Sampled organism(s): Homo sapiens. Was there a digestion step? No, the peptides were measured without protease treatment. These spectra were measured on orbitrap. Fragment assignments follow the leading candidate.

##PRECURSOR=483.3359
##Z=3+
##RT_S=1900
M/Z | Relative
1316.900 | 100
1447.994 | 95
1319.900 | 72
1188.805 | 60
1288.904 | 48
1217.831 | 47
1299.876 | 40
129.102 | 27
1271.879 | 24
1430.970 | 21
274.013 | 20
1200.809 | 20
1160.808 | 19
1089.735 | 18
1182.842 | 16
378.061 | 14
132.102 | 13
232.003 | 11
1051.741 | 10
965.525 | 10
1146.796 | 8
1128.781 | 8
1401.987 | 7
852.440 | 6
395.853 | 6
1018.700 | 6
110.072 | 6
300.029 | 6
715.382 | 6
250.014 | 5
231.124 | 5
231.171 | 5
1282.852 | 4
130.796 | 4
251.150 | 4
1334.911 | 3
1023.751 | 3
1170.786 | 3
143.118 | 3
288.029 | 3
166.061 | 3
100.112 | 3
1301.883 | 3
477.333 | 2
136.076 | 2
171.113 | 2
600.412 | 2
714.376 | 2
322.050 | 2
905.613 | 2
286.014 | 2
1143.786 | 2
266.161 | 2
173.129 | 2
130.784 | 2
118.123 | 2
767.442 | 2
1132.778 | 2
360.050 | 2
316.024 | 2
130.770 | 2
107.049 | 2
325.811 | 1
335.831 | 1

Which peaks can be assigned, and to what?
* 132.102 = y1 +L
* 231.171 = y2 +V
* 1182.842 = y10
* 1319.900 = y11 +H
* 266.161 = b2 +KH
* 905.613 = b7
* 1146.796 = b9 +KL
* 1217.831 = b10 +A
* 1316.900 = b11 +V
* 1128.781 = b9-H2O
* 1200.809 = b10-NH3
* 600.412 = b10-H2O^2+
* 1299.876 = b11-NH3
* 1288.904 = a11
* 477.333 = p-H2O^3+
* 1447.994 = p
* 143.118 = internal AV-CO
* 171.113 = internal AV
* 110.072 = Imm-H

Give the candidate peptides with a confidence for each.
KHKRKKVKLAVL
Match confidence: 0.99

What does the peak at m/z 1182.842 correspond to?
m/z 1182.842 is labelled y10, which refers to the last 10 residues (KRKKVKLAVL), charge 1+.

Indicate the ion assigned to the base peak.
The ion b11 gives the peak at m/z 1316.900; it corresponds to the first 11 residues (KHKRKKVKLAV), charge 1+.

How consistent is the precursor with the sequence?
The calculated value is m/z 483.3364, and the resulting error is -1.1 ppm.

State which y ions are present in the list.
y1, y2, y10 and y11.